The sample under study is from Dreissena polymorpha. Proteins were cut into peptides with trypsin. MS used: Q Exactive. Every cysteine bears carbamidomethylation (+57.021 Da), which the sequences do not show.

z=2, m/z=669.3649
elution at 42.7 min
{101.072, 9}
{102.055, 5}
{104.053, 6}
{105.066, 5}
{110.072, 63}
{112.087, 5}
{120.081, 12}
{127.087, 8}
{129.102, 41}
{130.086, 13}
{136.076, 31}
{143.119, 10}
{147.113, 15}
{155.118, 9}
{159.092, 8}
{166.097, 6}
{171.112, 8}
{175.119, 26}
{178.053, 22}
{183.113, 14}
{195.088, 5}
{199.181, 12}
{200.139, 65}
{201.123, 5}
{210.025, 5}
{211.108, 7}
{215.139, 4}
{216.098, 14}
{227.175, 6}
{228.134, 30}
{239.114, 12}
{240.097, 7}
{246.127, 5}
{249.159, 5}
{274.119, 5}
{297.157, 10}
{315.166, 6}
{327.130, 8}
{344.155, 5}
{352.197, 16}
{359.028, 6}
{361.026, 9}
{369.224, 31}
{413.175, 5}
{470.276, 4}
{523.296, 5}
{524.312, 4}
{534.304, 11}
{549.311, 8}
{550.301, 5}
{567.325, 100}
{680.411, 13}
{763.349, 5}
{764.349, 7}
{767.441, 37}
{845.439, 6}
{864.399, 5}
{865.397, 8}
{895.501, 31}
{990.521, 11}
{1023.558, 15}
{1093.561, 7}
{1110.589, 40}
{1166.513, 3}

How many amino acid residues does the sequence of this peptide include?
Its length is 12 residues.

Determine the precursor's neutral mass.
1336.715 Da; that is (m/z − 1.00728) times 2.

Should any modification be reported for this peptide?
No, none to report.

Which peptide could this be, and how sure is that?
NLSQQSIPTPPR
Posterior probability: 99%

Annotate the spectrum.
175.119 [y1]; 369.224 [y3]; 470.276 [y4]; 567.325 [y5]; 680.411 [y6]; 767.441 [y7]; 895.501 [y8]; 1023.558 [y9]; 1110.589 [y10]; 228.134 [b2]; 315.166 [b3]; 352.197 [y3-NH3]; 549.311 [y5-H2O]; 550.301 [y5-NH3]; 1093.561 [y10-NH3]; 211.108 [b2-NH3]; 297.157 [b3-H2O]; 200.139 [a2]; 183.113 [int LS-H2O]; 201.123 [int LS]; 216.098 [int SQ]; 344.155 [int SQQ]; 101.072 [Q immonium]; 112.087 [R-NH3 immonium]

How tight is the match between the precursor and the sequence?
theoretical_mz=669.3622; error=+4.0 ppm.